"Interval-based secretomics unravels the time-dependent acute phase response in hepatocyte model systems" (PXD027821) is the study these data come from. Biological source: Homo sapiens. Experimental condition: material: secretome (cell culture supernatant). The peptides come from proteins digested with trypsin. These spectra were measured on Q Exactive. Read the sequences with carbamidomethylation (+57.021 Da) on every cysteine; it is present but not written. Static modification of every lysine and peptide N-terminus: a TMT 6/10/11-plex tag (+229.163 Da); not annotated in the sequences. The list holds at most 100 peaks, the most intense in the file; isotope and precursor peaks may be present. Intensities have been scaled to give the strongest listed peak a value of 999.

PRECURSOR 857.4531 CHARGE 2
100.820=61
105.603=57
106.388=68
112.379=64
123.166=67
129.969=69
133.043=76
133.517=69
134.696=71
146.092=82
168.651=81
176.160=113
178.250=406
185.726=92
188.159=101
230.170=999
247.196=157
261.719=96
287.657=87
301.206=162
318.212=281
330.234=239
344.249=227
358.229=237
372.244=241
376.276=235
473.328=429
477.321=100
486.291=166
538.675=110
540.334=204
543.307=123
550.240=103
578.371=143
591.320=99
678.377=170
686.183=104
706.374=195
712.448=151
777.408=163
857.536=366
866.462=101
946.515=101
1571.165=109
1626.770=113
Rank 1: QQGYAACQTTK
Chance of being right: 0.99
Other contenders: none found
Mods: only the fixed ones
Molecular formula: C67[13C]8H122N18[15N]2O23S
Calculated monoisotopic mass: 1712.8921 Da
Precursor mass error: -0.3 ppm
Share of listed intensity explained: 39%
Cleavages seen: 9 of 10
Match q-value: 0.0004
Residues whose order the peaks leave open: C7-Q8
Fragment assignments: 376.276 -> y1; 477.321 -> y2; 578.371 -> y3; 866.462 -> y5; 358.229 -> b1; 486.291 -> b2; 543.307 -> b3; 706.374 -> b4; 777.408 -> b5; 330.234 -> a1; 678.377 -> a4; 133.043 -> imm. C(cam); 230.170 -> whole tag